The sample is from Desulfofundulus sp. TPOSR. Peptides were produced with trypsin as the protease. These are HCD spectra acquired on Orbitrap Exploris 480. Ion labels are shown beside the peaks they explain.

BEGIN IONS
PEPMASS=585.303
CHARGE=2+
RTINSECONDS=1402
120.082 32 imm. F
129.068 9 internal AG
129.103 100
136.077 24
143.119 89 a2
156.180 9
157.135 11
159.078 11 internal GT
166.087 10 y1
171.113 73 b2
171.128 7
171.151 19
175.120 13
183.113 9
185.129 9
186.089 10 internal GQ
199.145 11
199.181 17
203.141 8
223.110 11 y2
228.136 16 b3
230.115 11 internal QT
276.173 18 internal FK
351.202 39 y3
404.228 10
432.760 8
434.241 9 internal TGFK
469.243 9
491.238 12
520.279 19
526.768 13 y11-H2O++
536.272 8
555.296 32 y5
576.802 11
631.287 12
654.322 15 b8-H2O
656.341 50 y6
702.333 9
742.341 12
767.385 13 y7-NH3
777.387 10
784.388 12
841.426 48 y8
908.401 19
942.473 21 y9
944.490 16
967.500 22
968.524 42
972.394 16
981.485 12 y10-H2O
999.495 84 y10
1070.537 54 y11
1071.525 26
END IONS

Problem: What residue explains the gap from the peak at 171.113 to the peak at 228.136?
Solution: For a gap of 57.023, the match is glycine (G), with residue mass 57.021.

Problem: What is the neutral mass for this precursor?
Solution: Multiplying (m/z − 1.00728) by 2 gives a neutral mass of 1168.591 Da.

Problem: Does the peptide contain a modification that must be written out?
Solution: None.

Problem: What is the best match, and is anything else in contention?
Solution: VAGTGQTGFKGF - 99%

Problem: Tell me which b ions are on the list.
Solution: b2 and b3.

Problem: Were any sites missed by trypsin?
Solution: 1, namely after K10.